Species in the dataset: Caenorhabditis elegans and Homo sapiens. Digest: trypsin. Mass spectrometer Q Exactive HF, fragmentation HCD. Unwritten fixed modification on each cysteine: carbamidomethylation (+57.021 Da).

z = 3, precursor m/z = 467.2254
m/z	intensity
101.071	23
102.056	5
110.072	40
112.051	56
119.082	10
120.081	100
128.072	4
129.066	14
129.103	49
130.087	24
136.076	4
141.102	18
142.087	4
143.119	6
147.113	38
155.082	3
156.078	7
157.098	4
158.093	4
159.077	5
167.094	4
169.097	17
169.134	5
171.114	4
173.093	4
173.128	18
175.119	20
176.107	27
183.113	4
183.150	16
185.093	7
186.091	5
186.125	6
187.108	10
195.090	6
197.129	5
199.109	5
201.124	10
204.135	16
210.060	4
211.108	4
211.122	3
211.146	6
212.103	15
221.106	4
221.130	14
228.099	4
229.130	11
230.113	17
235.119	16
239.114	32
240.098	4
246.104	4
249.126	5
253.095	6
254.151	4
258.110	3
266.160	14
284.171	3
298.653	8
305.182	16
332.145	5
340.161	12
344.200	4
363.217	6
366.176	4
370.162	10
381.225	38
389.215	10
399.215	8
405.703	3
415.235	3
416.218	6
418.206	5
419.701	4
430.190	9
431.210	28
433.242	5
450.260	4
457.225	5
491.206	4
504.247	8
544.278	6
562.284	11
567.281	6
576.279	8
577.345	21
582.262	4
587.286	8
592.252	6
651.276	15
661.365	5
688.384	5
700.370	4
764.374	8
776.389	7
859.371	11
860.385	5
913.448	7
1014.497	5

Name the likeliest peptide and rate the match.
FTHTHDVEQTGK, secure, 99%

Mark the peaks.
y1 = 147.113; y2 = 204.135; y3 = 305.182; y4 = 433.242; y5 = 562.284; y6 = 661.365; y7 = 776.389; y8 = 913.448; y8²⁺ = 457.225; y9 = 1014.497; y10²⁺ = 576.279; y11³⁺ = 418.206; b2 = 249.126; b6²⁺ = 370.162; b7²⁺ = 419.701; y1-H2O = 129.103; y1-NH3 = 130.087; y2-H2O = 186.125; y2-NH3 = 187.108; y4-H2O = 415.235; y4-NH3 = 416.218; y5-H2O = 544.278; y10-H2O²⁺ = 567.281; b4-H2O²⁺ = 235.119; a2 = 221.130; int THT = 340.161; int HTHD = 491.206; Q immonium = 101.071; E immonium = 102.056; H immonium = 110.072; F immonium = 120.081